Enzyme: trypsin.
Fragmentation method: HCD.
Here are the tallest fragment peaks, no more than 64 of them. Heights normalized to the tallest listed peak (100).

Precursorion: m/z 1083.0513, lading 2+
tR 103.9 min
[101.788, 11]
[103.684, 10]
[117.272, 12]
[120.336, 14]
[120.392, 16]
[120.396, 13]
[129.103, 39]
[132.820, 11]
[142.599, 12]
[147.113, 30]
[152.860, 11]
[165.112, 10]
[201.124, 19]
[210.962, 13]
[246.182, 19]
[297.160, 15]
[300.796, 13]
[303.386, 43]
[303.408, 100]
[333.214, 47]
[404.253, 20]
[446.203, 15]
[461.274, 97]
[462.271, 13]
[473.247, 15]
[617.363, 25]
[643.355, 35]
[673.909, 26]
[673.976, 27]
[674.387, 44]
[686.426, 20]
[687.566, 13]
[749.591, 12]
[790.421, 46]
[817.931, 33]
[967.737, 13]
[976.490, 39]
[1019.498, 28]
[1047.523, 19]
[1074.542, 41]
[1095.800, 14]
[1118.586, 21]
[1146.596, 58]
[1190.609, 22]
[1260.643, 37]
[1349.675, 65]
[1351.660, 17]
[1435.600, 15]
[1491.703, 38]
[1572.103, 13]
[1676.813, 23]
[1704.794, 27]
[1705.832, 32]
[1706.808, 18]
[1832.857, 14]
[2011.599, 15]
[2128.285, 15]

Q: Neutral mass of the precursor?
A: It comes to 2164.088 Da, via (m/z − 1.00728) × 2.

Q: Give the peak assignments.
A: y1 +K 147.11 | y2 +V 246.18 | y3 +S 333.21 | y4 +A 404.25 | y5 +G 461.27 | y7 +GV 617.36 | y8 +G 674.39 | y11 +NC(cam)A 1019.50 | b5 473.25 | b7 +GL 643.36 | b8 +F 790.42 | b10 +GE 976.49 | b11 +A 1047.52 | b12 +V 1146.60 | b13 +N 1260.64 | b15 +C(cam)A 1491.70 | b20 1832.86 | y1-18 129.10 | p-17^2+ 1074.54

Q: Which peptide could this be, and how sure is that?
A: RGTSAGLFGEAVNC(cam)AGGVGASVK (99%)

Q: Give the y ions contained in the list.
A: y1, y2, y3, y4, y5, y7, y8 and y11.